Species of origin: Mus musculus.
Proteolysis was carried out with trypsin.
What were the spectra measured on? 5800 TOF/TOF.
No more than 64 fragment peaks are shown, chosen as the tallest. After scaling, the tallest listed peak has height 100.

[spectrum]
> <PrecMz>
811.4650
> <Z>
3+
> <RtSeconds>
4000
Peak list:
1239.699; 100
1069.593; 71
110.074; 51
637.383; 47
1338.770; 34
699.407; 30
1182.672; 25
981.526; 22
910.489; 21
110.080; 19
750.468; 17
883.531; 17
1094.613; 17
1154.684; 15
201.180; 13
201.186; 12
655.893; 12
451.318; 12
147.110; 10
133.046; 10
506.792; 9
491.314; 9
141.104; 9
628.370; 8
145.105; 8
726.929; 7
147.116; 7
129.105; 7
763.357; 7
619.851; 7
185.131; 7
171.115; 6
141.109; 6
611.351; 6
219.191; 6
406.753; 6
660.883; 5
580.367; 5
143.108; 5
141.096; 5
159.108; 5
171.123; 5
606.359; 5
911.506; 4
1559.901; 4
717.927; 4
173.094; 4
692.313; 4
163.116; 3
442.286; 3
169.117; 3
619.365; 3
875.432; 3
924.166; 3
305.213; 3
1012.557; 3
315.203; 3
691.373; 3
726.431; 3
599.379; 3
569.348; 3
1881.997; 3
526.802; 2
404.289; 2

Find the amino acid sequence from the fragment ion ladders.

Taking the precursor at m/z 811.4650 with its charge of 3+, we get a neutral mass of 2431.373 Da.

Here is the y series, read from the C-terminus and starting from water plus a proton (19.018):
y1 451.318: +432.300 = K(+304.21)
y2 580.367: +129.049 = E
y3 637.383: +57.016 = G
y4 750.468: +113.085 = L/I
y5 910.489: +160.021 = C(+57.02)
y6 981.526: +71.037 = A
y7 1094.613: +113.087 = L/I
From the final y ion to the full peptide (MH+): 1337.77 = residues left unassigned

b ladder, read from the N-terminal end, beginning with a proton (1.007):
b1 404.289: +403.282 = V with the terminal +304.21
b2 491.314: +87.025 = S
b3 628.370: +137.056 = H
b4 699.407: +71.037 = A
b6 883.531: +184.124 = maybe A + L/I; order not shown
b7 1012.557: +129.026 = E
b8 1069.593: +57.036 = G
b9 1182.672: +113.079 = L/I
b10 1239.699: +57.027 = G
b11 1338.770: +99.071 = V

Reading, N- to C-terminus: [iTRAQ8plex]-VSHA<gap 184.124>EGLGVLAC[Carbamidomethyl]LGEK[iTRAQ8plex] (unresolved stretches are given as masses). Mass does not tell L from I, so L stands for either.

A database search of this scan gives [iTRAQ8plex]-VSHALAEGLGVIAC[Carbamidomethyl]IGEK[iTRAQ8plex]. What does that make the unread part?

184.124: LA, 184.121 by calculation
Its calculated mass is 2431.372 Da, and the precursor gives 2431.373.

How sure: almost certain
Marked peaks:
110.074	immonium H
305.213	intact tag
404.289	b1
406.753	b5²⁺
451.318	y1
491.314	b2
506.792	b7²⁺
580.367	y2
611.351	b10-H2O²⁺
619.365	y3-H2O
628.370	b3
637.383	y3
660.883	b11-H2O²⁺
699.407	b4
726.431	b12²⁺
750.468	y4
883.531	b6
910.489	y5
981.526	y6
1012.557	b7
1069.593	b8
1094.613	y7
1154.684	a9
1182.672	b9
1239.699	b10
1338.770	b11